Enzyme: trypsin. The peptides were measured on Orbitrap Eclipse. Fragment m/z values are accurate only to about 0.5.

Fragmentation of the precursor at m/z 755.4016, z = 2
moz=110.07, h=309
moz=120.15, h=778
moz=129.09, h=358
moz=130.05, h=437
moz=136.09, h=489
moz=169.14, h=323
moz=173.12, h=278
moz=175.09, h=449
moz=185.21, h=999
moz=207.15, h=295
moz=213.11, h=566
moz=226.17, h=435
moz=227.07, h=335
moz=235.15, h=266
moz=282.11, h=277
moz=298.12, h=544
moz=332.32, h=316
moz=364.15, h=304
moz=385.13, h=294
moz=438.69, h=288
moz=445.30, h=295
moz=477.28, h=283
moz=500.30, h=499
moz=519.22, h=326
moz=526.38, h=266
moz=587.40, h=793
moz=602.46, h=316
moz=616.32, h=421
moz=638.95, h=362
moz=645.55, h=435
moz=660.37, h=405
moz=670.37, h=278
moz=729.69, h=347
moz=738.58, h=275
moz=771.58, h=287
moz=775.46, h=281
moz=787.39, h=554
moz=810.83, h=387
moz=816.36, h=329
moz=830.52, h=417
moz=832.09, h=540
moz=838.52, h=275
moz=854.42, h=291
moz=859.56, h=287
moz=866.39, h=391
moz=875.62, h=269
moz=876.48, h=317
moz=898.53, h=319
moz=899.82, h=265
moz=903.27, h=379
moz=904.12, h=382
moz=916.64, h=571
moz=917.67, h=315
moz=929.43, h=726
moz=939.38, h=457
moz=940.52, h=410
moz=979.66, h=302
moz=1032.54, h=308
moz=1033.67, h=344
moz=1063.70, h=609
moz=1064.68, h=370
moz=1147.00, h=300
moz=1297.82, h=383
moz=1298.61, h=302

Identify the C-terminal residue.
It is lysine (K).

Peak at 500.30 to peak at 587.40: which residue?
Delta = 87.10; match: serine (S) (residue mass 87.03).

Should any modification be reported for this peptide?
No, nothing to report.

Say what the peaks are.
y(3)	332.32
y(5)	500.30
y(6)	587.40
y(8)	787.39
y(9)	916.64
y(10)	1063.70
y(12)	1297.82
b(2)	213.11
b(3)-H2O	282.11
a(2)	185.21
y(4)-H2O or y(8)-H2O^2	385.13
imm. F	120.15
y(9) isotope	917.67
y(10) isotope	1064.68

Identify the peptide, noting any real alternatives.
IVSFFESLSPAANK (near certain, 99%)

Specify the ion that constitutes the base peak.
That peak, m/z 185.21, is a(2): the first 2 residues (IV), charge 1+, minus CO.